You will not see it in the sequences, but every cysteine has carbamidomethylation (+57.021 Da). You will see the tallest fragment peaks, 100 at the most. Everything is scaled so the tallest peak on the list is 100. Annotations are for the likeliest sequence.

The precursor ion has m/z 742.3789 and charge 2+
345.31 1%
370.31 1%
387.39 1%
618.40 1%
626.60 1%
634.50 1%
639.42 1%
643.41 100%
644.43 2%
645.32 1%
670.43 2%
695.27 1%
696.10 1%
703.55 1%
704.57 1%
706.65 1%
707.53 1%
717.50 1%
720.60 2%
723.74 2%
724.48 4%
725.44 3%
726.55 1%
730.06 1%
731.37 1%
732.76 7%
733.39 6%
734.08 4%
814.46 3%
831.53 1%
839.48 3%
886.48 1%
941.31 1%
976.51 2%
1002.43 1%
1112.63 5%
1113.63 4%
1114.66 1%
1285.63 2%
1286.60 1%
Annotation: y3 +PTK 345.31, y6 +SAD 618.40, y8 +PV 814.46, y13 1285.63, y13(2+) 643.41, b7 670.43, p-H2O(2+) 733.39, y13 13C 1286.60
First choice: VVPGEGMPVSADPTK (fairly confident)
Formula: C64H106N16O22S
Monoisotopic mass: 1482.7388 Da
Precursor error: +3.0 ppm
Matched intensity: 65%
Cleavages seen: 4 of 14
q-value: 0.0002
Order not shown by the fragments: P3-M7, P8-V9, S10-D12, P13-K15

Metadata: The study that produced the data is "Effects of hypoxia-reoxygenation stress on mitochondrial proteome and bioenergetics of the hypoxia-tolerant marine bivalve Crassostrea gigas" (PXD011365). The specimen is from Magallana gigas. The sample: material: gill mitochondria; extract: phosphoprotein-enriched mitochondrial proteins. The peptides result from digestion with trypsin. Fragment m/z values are accurate only to about 0.5.